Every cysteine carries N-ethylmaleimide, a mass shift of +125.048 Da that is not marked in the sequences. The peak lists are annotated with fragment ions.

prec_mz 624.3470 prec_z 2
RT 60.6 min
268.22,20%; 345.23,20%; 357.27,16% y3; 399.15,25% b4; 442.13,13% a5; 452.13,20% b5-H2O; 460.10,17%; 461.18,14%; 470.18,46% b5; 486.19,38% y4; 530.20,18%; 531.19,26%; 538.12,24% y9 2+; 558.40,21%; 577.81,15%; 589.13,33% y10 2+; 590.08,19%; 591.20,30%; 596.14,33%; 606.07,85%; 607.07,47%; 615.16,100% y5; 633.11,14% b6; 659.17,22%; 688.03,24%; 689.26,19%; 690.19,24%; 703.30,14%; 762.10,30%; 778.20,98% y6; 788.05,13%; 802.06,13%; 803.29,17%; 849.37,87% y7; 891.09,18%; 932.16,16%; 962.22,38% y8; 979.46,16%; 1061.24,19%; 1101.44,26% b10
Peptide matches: {"ATLLAYEEPLK": 0.99}
Modified residues: none
Formula: C58H94N12O18
Monoisotopic mass: 1246.6809 Da
Explained intensity: 49%
Cleavages seen: 9 of 10
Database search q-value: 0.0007
Measured neutral mass: 1246.679 Da
Residues whose order the peaks leave open: P9-L10

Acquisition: The proteins underwent trypsin digestion. Instrument = Orbitrap Fusion Lumos; fragmentation = CID. The fragment scans are low resolution (about ±0.5 m/z).